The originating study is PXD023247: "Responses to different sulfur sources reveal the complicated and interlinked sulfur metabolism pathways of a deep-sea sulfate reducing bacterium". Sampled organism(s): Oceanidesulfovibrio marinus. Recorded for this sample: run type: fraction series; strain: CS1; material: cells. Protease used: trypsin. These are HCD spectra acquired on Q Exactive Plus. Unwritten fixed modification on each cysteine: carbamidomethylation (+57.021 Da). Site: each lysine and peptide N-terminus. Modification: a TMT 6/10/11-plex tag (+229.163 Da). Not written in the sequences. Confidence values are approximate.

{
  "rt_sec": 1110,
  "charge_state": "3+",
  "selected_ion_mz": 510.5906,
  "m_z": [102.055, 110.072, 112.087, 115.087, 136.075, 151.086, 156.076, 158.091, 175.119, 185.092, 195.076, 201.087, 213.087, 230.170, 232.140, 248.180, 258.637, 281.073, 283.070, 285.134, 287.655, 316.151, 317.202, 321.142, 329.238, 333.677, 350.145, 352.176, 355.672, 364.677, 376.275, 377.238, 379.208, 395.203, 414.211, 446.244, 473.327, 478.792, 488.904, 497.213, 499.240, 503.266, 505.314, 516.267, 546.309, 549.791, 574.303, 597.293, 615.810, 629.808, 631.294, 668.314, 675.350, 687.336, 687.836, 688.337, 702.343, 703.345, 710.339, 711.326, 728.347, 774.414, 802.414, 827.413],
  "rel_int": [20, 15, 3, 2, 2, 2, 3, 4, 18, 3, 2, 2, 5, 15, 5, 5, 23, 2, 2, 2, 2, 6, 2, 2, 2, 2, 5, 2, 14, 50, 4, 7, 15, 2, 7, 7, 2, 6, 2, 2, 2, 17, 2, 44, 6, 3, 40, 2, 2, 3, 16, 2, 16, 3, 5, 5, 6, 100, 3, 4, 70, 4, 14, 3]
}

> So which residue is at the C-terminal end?
Arginine (R).

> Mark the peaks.
- 102.055: imm. E
- 110.072: imm. H
- 112.087: imm. R-NH3
- 158.091: y1-NH3
- 175.119: y1
- 185.092: int(PD-CO)
- 201.087: int(AE)
- 213.087: int(PD)
- 230.170: cleaved tag
- 232.140: y2
- 258.637: y4²⁺
- 285.134: int(HF)
- 316.151: y5²⁺
- 317.202: b1
- 350.145: int(PDH)
- 355.672: y6-H2O²⁺
- 364.677: y6²⁺
- 379.208: y3
- 414.211: y7²⁺
- 446.244: b2
- 497.213: int(PDHF)
- 499.240: y4-NH3
- 503.266: b3
- 516.267: y4
- 546.309: a4
- 574.303: b4
- 631.294: y5
- 675.350: a5
- 703.345: b5
- 710.339: y6-H2O
- 711.326: y6-NH3
- 728.347: y6
- 774.414: a6
- 802.414: b6
- 827.413: y7

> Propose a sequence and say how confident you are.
{"SEGAEVPDHFGR": "99%"}

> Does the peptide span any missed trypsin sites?
No site was missed.

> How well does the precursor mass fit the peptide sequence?
The m/z should be 510.5897 in theory, so the error is +1.7 ppm.

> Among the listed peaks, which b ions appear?
b1, b2, b3, b4, b5 and b6.

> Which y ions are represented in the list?
y1, y2, y3, y4, y5, y6 and y7.